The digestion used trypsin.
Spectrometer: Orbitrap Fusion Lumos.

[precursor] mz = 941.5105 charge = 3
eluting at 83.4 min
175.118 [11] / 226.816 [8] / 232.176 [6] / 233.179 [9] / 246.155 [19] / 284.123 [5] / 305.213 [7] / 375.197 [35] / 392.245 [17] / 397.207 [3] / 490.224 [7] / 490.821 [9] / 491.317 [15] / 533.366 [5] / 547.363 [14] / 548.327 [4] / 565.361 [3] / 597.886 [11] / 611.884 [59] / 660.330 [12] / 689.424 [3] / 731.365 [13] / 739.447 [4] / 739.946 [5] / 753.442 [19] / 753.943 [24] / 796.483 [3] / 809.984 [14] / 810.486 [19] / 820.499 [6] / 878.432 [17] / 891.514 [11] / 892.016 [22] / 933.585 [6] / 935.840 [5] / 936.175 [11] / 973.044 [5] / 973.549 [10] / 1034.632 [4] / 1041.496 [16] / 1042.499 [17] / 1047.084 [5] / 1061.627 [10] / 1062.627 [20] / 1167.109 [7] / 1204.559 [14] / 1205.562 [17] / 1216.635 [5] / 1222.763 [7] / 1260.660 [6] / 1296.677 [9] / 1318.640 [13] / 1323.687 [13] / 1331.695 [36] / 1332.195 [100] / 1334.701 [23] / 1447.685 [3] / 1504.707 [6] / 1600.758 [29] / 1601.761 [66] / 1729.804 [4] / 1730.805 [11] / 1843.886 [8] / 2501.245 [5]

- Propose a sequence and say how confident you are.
  [TMTpro]-SVGK[TMTpro]LEPGELYYFAGIDEAR (secure)

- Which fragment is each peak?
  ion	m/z
y1	175.12
y2	246.16
y3	375.20
y4	490.22
y6	660.33
y7	731.37
y8	878.43
y9	1041.50
y10	1204.56
y14	1600.76
y15	1729.80
b1	392.25
b2	491.32
b4++	490.82
b5++	547.36
b6	1222.76
b6++	611.88
b9++	753.44
b10++	809.98
b11++	891.51
b12++	973.04
precursor-NH3+++	935.84
int(EPG)	284.12
int(LEPG)	397.21
tag ion	305.21
b9++ isotope	753.94
b10++ isotope	810.49
b11++ isotope	892.02
precursor-NH3+++ isotope	936.18
b12++ isotope	973.55
y9 isotope	1042.50
y10 isotope	1205.56

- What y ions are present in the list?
  y1, y2, y3, y4, y6, y7, y8, y9, y10, y14 and y15.

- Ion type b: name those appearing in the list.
  b1, b2, b4, b5, b6, b9, b10, b11 and b12.

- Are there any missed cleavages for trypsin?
  n = 1; after K4.

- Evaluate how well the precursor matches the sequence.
  From the calculated m/z, 941.5122, an error of -1.8 ppm follows.